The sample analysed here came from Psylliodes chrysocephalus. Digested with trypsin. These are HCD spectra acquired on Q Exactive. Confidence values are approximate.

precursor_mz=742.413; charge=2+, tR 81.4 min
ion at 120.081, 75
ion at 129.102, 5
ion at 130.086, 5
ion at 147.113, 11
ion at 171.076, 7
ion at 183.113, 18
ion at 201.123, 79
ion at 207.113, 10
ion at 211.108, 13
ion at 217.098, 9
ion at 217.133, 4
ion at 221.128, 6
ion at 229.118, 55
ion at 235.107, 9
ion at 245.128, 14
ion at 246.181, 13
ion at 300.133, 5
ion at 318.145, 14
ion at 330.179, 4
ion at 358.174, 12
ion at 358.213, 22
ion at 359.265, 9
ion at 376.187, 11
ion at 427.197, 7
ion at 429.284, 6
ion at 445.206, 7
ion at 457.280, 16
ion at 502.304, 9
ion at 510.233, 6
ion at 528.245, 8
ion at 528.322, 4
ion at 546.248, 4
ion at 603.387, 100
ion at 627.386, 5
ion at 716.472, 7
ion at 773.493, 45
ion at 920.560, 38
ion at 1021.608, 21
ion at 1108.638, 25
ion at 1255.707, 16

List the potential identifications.
EVFSTFGIPFLVK
Estimated confidence: 0.99

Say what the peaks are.
120.08  Imm-F
129.10  y1-H2O
130.09  y1-NH3
147.11  y1
201.12  a2
207.11  internal-FS-CO
211.11  b2-H2O
217.10  internal-FS-H2O
217.13  internal-PF-CO
229.12  b2
235.11  internal-FS
245.13  internal-PF
246.18  y2
358.17  b3-H2O
358.21  internal-IPF
359.27  y3
376.19  b3
445.21  b4-H2O
457.28  internal-PFLV
502.30  y9-H2O²⁺
603.39  y5
716.47  y6
773.49  y7
920.56  y8
1021.61  y9
1108.64  y10
1255.71  y11

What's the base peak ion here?
What appears at m/z 603.387 is y5, namely the last 5 residues (PFLVK), charge 1+.